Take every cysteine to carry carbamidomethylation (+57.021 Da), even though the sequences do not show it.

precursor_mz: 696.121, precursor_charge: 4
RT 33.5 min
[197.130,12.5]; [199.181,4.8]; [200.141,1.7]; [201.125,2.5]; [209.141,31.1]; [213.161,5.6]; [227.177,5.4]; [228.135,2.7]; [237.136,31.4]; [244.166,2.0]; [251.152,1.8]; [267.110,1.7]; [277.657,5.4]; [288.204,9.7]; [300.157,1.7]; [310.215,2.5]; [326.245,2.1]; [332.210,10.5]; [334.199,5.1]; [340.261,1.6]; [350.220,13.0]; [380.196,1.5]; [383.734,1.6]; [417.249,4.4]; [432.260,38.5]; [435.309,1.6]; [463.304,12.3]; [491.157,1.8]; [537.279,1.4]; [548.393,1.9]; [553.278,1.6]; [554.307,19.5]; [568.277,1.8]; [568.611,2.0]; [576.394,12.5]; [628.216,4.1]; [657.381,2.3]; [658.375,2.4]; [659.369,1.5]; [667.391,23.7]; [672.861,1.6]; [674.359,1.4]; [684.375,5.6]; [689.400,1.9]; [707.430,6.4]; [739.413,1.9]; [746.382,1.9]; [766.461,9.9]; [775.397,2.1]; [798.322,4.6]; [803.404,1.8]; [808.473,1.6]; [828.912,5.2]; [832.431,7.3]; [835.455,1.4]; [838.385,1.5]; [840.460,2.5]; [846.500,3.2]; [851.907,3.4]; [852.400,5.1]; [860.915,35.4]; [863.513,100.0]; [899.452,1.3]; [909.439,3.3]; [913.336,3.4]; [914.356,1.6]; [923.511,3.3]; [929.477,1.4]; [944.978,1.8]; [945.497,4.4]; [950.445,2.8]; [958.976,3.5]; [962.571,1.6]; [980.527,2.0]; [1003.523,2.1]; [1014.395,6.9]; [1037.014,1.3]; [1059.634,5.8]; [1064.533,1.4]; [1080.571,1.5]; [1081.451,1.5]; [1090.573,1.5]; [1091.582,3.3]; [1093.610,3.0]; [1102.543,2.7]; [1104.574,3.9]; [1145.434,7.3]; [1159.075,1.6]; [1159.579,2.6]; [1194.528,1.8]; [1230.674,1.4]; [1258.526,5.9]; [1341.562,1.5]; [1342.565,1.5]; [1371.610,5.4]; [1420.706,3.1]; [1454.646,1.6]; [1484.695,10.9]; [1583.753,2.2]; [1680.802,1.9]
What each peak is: y2 = 288.204; y3 = 417.249; y4 = 554.307; y4++ = 277.657; y5 = 667.391; y5++ = 334.199; y6 = 766.461; y6++ = 383.734; y7 = 863.513; y7++ = 432.260; y9 = 1059.634; y14++ = 775.397; y19++ = 1037.014; y20++ = 1102.543; y21++ = 1159.075; b2 = 237.136; b3 = 350.220; b4 = 463.304; b5 = 576.394; b6 = 707.430; b7 = 808.473; b8 = 923.511; b9 = 980.527; b10 = 1093.610; b11 = 1230.674; b12++ = 672.861; b13++ = 746.382; b15++ = 803.404; b16++ = 860.915; b17++ = 909.439; b18++ = 958.976; y4-NH3 = 537.279; b3-H2O = 332.210; b16-H2O++ = 851.907; b16-NH3++ = 852.400; b21-H2O++ = 1104.574; a2 = 209.141; a4 = 435.309; a5 = 548.393; int PV = 197.130; int IL-CO = 199.181; int VI = 213.161; int IL = 227.177; int LH = 251.152; int HE = 267.110; int PVI = 310.215; int VIL = 326.245; int ILL = 340.261; int IHE = 380.196; int PVIHEI = 689.400; y21++ iso1 = 1159.579
Matches:
* HVILLMTDGLHNM(+15.99)GGDPVPVIHEIR isolated at M+2 - 99%
Modified residues: oxidation on M13
Intensity explained: 77%
Protein match: Complement factor B (CFB, A0A3Q2IDD2)
Location: 382-406
Protein's organism: Equus caballus
Measured neutral mass: 2780.455 Da (M+2 peak)

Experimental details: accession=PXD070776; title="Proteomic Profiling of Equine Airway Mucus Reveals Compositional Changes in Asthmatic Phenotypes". Sample species: Equus caballus. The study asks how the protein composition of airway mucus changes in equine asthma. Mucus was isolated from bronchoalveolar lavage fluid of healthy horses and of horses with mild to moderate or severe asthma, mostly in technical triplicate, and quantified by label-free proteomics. Recorded for this sample: material: airway mucus from bronchoalveolar lavage fluid; extract: Alcian Blue precipitated mucus pellet, FASP tryptic digest. Cleavage enzyme: trypsin. Acquired on Q Exactive HF with HCD.